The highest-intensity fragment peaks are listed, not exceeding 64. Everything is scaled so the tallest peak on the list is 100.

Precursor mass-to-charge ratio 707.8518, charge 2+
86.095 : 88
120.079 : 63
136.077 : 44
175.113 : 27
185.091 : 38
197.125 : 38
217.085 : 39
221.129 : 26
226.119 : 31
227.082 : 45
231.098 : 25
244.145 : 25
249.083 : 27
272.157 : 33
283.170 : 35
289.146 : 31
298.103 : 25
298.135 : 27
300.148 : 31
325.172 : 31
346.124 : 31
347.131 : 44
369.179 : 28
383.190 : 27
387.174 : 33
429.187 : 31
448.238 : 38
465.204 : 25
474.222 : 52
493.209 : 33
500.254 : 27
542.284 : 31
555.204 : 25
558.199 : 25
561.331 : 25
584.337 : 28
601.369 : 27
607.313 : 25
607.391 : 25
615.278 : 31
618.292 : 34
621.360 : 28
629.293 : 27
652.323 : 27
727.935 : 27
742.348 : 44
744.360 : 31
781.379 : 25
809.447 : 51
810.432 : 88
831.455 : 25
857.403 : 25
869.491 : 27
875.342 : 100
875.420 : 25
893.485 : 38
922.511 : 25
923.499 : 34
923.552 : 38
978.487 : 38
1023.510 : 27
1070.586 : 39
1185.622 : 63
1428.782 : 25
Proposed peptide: TEDFLTFLC(+57.02)LR 90%
Mods: carbamidomethylation on C9; Formula: C64H99N15O19S; Error: -5.1 ppm; Explained intensity: 14%; Cleavages seen: 5 of 10; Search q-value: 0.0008; Source protein: Protein Jumonji (JARID2, Q92833); Taxon: Homo sapiens; Precursor neutral mass: 1413.689 Da; Order not shown by the fragments: T1-E2, T6-L8, C9-R11
Assignments:
| m/z | ion |
|---|---|
| 86.095 | imm. L/I |
| 120.079 | imm. F |
| 809.447 | y_6 |
| 448.238 | y_3 |
| 346.124 | b_3 |
| 231.098 | b_2 |
| 922.511 | y_7 |

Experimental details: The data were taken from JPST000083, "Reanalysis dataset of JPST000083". Taxon: Homo sapiens. Conditions of this sample: strain: 414C2 induced pluripotent stem cell line; material: cells. The protein sample was treated with trypsin for digestion. The instrument was TripleTOF 5600.